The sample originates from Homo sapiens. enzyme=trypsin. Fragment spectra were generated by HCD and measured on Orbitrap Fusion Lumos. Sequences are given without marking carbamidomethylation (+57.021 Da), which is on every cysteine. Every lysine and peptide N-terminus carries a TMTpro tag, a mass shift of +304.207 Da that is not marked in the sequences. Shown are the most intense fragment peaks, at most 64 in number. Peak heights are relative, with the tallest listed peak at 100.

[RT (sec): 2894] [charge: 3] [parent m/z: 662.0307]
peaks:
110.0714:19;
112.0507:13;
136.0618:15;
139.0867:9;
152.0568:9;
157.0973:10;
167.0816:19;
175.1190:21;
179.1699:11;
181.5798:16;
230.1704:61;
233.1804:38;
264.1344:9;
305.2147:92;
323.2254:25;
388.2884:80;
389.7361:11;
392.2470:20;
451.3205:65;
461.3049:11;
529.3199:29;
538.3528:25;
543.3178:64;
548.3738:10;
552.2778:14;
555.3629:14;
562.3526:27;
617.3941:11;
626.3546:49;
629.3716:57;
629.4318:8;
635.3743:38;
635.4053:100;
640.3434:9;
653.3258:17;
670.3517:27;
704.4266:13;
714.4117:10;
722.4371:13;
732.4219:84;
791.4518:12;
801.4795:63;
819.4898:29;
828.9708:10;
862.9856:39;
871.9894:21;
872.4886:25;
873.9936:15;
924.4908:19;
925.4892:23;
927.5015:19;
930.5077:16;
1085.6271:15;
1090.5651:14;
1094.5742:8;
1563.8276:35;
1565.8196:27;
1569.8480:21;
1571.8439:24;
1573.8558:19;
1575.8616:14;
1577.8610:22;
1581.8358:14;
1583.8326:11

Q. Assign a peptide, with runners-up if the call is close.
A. SCTKPS(ph)PSK
Estimated confidence: 99%

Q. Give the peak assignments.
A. tag ion 305.2147, b1 392.2470, y1 451.3205, y2 538.3528, b4++ 543.3178, b2 552.2778, y3-H2O 617.3941, b6-H3PO4++ 626.3546, precursor-H3PO4+++ 629.3716, y3 635.4053, b3 653.3258, y4-H3PO4 704.4266, y5-H3PO4 801.4795, b4 1085.6271

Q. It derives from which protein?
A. Anillin (ANLN, Q9NQW6), residues 60 to 68.

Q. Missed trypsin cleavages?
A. The peptide contains none.

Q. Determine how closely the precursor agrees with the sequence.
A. The error is +1.0 ppm, given a calculated m/z of 662.0300.

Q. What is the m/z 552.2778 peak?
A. Assignment for m/z 552.2778: b2, i.e. the first 2 residues (SC), charge 1+.